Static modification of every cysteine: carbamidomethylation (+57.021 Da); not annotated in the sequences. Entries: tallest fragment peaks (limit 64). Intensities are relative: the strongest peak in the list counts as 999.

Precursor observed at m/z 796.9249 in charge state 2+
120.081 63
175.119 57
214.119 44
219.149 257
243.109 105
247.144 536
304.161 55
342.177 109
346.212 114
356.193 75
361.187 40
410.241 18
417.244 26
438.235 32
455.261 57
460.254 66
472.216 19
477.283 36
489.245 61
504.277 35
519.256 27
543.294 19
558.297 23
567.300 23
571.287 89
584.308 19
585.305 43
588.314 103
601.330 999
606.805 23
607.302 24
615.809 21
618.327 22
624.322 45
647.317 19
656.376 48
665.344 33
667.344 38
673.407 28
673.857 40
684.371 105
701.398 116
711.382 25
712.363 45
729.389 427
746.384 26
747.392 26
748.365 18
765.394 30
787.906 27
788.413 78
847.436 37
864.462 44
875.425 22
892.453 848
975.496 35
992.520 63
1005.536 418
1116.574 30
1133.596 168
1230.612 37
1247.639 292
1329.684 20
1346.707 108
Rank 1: VFVNQLYQPSLER (prob. 0.99)
Modified residues: none | Formula: C73H113N19O21 | Bond coverage: 12 of 12 | Measured neutral mass: 1591.835 Da
Peak annotations: 601.33 y5, 892.45 y7, 247.14 b2, 729.39 y6, 1005.54 y8, 1247.64 y10, 219.15 a2, 1133.60 y9, 701.40 b6, 346.21 b3, 342.18 VNQ internal, 1346.71 y11, 243.11 NQ internal, 684.37 b6-NH3, 588.31 b5, 571.29 b5-NH3, 788.41 precursor-NH3²⁺, 356.19 y6-H2O²⁺, 460.25 b4, 992.52 b8, 120.08 imm. F, 489.25 FVNQ internal, 175.12 y1, 455.26 VNQL internal, 304.16 y2, 712.36 y6-NH3, 624.32 y10²⁺, 864.46 b7, 214.12 VN internal, 361.19 FVN internal, 673.86 y11²⁺, 847.44 b7-NH3, 1230.61 y10-NH3, 504.28 y4, 975.50 b8-NH3, 665.34 y11-NH3²⁺, 1116.57 y9-NH3, 673.41 a6, 519.26 NQLY internal, 747.39 y12²⁺, 417.24 y3, 711.38 y6-H2O, 567.30 y9²⁺, 558.30 y9-H2O²⁺, 875.43 y7-NH3, 615.81 y10-NH3²⁺, 1329.68 y11-NH3, 584.31 y5-NH3

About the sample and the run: Sample details: run type: standard. Peptides were fragmented with HCD. Sample: chemically synthesised peptides.